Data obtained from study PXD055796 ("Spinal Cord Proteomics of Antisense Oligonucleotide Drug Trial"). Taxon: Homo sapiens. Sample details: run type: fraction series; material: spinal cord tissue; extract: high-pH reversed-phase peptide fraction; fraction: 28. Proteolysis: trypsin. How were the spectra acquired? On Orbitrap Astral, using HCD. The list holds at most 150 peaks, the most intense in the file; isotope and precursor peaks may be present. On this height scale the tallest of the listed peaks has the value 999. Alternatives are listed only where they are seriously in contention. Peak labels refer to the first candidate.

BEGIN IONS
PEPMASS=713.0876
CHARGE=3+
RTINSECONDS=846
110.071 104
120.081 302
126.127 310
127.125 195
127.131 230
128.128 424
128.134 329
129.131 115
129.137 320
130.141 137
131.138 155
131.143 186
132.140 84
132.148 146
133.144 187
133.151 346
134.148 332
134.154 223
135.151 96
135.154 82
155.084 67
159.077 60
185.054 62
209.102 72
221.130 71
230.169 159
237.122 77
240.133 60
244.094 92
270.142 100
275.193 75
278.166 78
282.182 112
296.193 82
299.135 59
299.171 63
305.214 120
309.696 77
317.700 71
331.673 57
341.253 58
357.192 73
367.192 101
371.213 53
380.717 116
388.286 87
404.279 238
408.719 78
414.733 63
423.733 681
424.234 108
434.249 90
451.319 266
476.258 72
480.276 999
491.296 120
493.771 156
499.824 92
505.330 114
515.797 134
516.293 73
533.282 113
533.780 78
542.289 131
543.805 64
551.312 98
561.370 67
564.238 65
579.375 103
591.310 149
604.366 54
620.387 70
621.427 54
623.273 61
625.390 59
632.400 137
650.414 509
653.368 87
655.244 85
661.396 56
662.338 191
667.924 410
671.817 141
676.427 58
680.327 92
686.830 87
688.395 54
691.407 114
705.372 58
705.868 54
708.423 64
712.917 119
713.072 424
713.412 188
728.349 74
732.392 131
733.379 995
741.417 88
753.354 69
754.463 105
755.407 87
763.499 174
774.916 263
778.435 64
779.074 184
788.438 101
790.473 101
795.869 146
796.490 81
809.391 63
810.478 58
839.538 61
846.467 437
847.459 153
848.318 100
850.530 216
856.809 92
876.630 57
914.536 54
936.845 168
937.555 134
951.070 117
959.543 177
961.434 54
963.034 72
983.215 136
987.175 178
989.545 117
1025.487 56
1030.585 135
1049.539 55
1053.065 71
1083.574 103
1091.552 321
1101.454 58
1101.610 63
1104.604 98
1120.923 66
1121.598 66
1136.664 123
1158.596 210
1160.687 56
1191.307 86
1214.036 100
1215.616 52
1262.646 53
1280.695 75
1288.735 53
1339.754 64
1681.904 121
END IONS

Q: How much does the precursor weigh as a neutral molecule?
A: Mass (neutral) 2136.241 Da, computed as (m/z − 1.00728) × 3.

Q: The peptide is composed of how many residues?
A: It contains 16 residues.

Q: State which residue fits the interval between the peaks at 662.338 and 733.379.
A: Measured gap 71.041 versus residue mass 71.037: a match to alanine (A).

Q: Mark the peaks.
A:
* 451.319 = y1+ +K(tmtpro)
* 579.375 = y2+ +Q
* 650.414 = y3+ +A
* 763.499 = y4+ +I
* 850.530 = y5+ +S
* 937.555 = y6+ +S
* 591.310 = b3+ +(tmtpro)-NDG
* 662.338 = b4+ +A
* 733.379 = b5+ +A
* 846.467 = b6+ +I
* 959.543 = b7+ +L
* 1030.585 = b8+ +A
* 1101.610 = b9+ +A
* 561.370 = y2-H2O+
* 632.400 = y3-H2O+
* 1160.687 = y9-H2O+
* 244.094 = DGA internal
* 305.214 = whole tag
* 126.127 = reporter
* 127.125 = reporter
* 127.131 = reporter
* 128.128 = reporter
* 128.134 = reporter
* 129.131 = reporter
* 129.137 = reporter
* 130.141 = reporter
* 131.138 = reporter
* 131.143 = reporter
* 132.140 = reporter
* 132.148 = reporter
* 133.144 = reporter
* 133.151 = reporter
* 134.148 = reporter
* 134.154 = reporter
* 135.151 = reporter
* 135.154 = reporter

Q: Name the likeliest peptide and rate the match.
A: (tmtpro)-NDGAAILAAVSSIAQK(tmtpro) [99%]

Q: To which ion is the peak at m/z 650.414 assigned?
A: You are looking at y3+ at m/z 650.414, which corresponds to the last 3 residues (AQK), charge 1+.

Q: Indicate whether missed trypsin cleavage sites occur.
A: None.

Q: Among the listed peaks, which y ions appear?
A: y1, y2, y3, y4, y5 and y6.